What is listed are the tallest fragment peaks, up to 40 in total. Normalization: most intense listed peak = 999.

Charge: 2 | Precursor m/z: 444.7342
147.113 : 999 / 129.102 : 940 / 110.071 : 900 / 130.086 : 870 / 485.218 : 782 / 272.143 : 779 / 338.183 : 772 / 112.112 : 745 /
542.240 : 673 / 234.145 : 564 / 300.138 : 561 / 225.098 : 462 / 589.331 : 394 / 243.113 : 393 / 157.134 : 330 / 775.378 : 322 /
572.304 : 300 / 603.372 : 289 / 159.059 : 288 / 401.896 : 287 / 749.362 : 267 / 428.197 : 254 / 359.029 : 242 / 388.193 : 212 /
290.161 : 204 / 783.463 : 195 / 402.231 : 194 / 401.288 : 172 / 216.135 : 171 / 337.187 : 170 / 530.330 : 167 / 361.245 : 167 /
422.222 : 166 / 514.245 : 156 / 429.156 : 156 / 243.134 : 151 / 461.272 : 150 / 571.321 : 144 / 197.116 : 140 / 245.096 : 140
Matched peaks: [(147.11, "y1"), (234.15, "y2"), (461.27, "y4"), (589.33, "y5"), (749.36, "y6"), (300.14, "b2"), (428.20, "b3"), (542.24, "b4"), (129.10, "y1-18"), (130.09, "y1-17"), (216.14, "y2-18"), (571.32, "y5-18"), (572.30, "y5-17"), (112.11, "a1"), (272.14, "a2"), (514.25, "a4")]
Ranking: {"(+26.02)-IC(+57.02)QNLSK": "90%"}
PTMs: an acetaldehyde adduct on the N-terminus and carbamidomethylation on C2
Theoretical neutral mass: 887.4535 Da
Error: +0.4 ppm
Intensity explained: 52%
Bonds covered: 6 of 6
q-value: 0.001
Measured neutral mass: 887.454 Da
Residues whose order the peaks leave open: none

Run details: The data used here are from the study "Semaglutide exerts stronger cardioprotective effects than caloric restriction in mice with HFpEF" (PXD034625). In terms of species, the sample is from Mus musculus. Conditions of this sample: material: blood plasma. Protease: trypsin. Fragmentation was carried out by HCD.